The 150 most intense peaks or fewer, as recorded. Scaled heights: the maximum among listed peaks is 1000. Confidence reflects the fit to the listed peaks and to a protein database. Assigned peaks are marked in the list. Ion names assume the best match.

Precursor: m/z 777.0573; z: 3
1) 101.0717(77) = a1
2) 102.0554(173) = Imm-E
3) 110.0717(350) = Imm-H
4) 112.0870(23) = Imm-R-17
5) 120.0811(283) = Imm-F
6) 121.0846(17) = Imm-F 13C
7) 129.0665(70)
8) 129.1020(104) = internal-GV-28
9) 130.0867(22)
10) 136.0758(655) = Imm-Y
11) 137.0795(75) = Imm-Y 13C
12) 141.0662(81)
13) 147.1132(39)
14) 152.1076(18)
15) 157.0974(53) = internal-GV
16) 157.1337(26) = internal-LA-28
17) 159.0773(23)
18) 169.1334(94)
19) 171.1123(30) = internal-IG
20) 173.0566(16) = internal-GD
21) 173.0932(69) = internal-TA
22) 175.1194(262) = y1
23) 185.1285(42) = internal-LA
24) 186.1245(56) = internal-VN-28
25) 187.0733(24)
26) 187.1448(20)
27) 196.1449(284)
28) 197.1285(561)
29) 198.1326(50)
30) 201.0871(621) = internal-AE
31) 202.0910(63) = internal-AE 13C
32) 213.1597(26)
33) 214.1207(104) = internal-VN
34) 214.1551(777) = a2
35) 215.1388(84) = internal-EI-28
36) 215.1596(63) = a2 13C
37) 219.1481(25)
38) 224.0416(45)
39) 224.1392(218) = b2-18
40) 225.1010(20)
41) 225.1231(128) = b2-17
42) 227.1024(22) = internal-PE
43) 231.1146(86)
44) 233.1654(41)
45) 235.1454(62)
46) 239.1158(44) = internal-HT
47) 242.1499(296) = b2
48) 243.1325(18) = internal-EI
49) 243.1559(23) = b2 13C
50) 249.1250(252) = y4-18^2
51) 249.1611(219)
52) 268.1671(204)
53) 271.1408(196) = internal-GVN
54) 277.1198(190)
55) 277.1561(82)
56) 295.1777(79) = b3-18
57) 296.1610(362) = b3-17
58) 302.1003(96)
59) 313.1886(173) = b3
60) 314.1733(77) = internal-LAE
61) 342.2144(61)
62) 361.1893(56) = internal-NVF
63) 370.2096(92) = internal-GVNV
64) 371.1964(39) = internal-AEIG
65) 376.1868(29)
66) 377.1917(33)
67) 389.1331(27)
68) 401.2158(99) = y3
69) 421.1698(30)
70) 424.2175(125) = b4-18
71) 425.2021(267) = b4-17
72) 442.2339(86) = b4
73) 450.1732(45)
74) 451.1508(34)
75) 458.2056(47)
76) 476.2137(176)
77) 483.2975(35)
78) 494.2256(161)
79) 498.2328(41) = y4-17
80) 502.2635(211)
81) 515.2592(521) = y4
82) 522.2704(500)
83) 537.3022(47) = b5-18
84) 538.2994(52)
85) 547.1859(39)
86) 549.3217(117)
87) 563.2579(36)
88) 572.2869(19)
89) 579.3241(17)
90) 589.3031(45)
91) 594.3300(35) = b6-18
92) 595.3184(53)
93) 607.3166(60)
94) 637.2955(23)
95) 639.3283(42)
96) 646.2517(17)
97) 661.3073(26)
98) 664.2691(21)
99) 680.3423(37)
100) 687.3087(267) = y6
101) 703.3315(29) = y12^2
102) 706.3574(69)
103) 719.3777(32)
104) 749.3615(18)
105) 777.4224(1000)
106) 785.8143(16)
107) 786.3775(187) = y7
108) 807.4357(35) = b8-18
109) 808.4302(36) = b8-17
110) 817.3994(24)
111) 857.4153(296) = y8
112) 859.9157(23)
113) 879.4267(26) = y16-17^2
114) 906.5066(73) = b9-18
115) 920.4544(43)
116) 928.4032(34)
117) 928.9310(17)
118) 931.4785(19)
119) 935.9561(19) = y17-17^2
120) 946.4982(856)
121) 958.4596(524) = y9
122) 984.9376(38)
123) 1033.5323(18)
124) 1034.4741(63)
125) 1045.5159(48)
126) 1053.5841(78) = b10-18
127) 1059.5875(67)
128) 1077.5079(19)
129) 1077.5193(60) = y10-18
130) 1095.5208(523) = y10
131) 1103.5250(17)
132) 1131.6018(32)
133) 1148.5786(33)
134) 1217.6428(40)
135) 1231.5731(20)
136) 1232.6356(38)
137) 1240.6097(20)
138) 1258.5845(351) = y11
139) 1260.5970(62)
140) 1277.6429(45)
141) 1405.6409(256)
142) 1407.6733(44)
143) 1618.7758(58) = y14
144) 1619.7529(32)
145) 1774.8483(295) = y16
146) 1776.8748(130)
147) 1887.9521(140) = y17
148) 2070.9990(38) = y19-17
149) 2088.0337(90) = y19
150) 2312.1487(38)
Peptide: QLAEIGVNVFYHTAVGDNPER (confident)
Chemical formula: C103H157N29O33; Monoisotopic mass: 2328.1499 Da; Explained intensity: 58%; Bonds covered: 15 of 20; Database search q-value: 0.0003; Protein match: Putative competence-damage inducible protein (cinA, P46323); Order taken from the database: Q1-L2, G6-V7, N8-V9, G16-D17, P19-E20

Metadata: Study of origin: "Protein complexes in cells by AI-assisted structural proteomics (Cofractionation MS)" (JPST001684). Biological source: Bacillus subtilis subsp. subtilis str. 168. The sample: strain: 168. The proteins had been digested by trypsin. Measurements were performed with Q Exactive as the instrument.